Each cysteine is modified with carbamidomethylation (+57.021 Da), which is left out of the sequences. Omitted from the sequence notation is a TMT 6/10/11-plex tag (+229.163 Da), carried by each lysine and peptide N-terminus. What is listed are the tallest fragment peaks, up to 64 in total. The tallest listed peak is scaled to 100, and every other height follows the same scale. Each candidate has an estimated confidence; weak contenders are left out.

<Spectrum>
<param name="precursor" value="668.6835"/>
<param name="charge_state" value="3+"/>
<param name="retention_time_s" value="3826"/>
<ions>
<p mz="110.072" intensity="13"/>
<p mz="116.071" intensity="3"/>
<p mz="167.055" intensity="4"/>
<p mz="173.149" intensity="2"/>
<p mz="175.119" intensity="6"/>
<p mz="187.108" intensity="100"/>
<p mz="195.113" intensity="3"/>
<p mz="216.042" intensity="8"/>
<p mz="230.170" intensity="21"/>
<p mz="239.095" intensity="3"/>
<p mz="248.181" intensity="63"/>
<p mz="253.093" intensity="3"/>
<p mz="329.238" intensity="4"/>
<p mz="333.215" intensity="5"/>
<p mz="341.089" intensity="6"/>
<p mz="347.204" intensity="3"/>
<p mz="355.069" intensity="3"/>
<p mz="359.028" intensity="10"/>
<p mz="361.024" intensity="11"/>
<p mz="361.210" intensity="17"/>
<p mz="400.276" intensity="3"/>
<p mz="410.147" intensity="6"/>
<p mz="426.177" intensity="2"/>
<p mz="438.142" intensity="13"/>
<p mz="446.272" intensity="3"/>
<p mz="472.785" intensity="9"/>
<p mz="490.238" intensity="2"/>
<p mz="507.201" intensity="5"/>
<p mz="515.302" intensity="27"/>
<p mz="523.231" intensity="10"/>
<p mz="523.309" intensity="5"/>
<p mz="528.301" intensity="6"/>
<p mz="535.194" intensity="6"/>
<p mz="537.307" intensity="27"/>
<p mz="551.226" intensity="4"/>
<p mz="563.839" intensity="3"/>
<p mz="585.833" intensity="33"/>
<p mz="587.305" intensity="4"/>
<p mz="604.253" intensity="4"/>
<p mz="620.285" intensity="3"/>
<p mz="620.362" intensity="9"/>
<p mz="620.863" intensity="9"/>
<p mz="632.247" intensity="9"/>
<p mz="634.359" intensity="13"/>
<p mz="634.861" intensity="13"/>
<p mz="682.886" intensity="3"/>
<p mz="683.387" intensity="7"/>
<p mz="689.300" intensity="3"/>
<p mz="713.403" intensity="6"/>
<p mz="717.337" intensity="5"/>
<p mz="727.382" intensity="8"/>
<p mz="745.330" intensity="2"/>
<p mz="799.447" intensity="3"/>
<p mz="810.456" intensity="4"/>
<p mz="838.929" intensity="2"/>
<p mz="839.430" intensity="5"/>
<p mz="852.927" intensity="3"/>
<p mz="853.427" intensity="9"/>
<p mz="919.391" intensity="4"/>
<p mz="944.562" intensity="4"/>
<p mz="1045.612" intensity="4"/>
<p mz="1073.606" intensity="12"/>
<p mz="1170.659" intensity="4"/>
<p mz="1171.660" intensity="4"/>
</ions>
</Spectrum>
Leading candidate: MPEKEPPPPY[Phospho]LPA (very strong)
Error: +2.1 ppm; Protein's organism: Homo sapiens
Assigned peaks: 187.11 [y2] | 216.04 [immonium Y(ph)] | 230.17 [intact tag] | 333.22 [a1] | 361.21 [b1] | 438.14 [int. PPY[Phospho]] | 472.79 [b4^2] | 528.30 [b5-H2O^2] | 535.19 [int. PPPY[Phospho]] | 537.31 [b5^2] | 551.23 [int. PPY[Phospho]L] | 585.83 [b6^2] | 587.31 [b3] | 632.25 [int. PPPPY[Phospho]] | 634.36 [b7^2] | 634.86 [b7^2 isotope] | 682.89 [b8^2] | 713.40 [int. PEKE] | 745.33 [int. PPPPY[Phospho]L] | 810.46 [int. PEKEP] | 852.93 [b10^2] | 944.56 [b4] | 1045.61 [a5] | 1073.61 [b5] | 1170.66 [b6] | 1171.66 [b6 isotope]

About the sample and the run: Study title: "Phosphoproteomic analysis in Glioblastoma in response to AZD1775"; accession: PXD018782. Biological source: Homo sapiens. Digestion of the proteins employed trypsin. Precursor fragmentation: HCD.